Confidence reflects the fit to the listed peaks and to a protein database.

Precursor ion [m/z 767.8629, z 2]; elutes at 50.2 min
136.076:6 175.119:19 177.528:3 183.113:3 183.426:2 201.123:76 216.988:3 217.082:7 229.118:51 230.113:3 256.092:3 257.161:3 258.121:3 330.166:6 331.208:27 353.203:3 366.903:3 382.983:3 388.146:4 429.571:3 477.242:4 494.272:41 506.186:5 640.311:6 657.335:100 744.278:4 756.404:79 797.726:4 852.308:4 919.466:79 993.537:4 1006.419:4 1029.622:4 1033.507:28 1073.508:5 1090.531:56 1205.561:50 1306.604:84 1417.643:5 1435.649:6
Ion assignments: y5 = 657.335 | y11 = 1306.604 | y7 = 919.466 | y6 = 756.404 | a2 = 201.123 | y9 = 1090.531 | b2 = 229.118 | y10 = 1205.561 | y4 = 494.272 | y8 = 1033.507 | y3 = 331.208 | y1 = 175.119 | int. TD = 217.082 | b3 = 330.166 | y12 = 1435.649 | imm Y = 136.076 | y5-17 = 640.311 | y9-17 = 1073.508 | y12-18 = 1417.643 | y4-17 = 477.242 | int. TDGN = 388.146 | y2-17 = 257.161
What it could be:
- VETDGNYVYYGVR: 99%
Chemical formula: C69H99N17O23 | Cleavages seen: 11 of 12 | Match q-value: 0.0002 | Species: Candidatus Thiodictyon | Observed mass: 1533.711 Da | Stretches of unproven order: G11-V12

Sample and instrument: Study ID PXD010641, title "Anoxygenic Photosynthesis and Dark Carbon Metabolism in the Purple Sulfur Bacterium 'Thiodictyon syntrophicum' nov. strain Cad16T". The biological source of the sample is Candidatus Thiodictyon syntrophicum str. Cad16. Proteolysis was carried out with trypsin. Instrument: Q Exactive, HCD.